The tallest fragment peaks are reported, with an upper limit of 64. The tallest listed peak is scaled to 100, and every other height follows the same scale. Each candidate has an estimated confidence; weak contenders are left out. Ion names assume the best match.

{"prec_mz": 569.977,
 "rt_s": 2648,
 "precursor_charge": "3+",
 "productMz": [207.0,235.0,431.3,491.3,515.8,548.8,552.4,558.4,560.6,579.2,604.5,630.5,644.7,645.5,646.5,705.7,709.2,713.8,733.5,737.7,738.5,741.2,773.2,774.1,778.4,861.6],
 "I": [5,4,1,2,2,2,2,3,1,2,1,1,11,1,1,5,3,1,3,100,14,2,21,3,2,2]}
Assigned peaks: a2 207.0, b2 235.0, y15^3 515.8, y12^2 644.7, y13^2 709.2, y14^2 737.7, y15^2 773.2
Best match: YAGEMGLVIKPM[Oxidation]AIAK
Confidence in the match: 80%
Lower-ranked matches: YAGEM[Oxidation]GLVIKPMAIAK 15%
These differ only in where the modification sits.
Neutral mass: 1706.909 Da

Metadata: Experimental condition: run type: fraction series; organism: Methanosaeta and Candidatus Velamenicoccus archaeovorus (enrichment culture); material: cells; medium: methanogenic medium with limonene as carbon source; extract: 10 000 S pellet (10kS cells); fraction: gel slice 01. Proteolytic enzyme: trypsin. Data were collected with CID fragmentation on LTQ Orbitrap Velos. Fragments were measured at unit resolution, so match them within 0.5 m/z.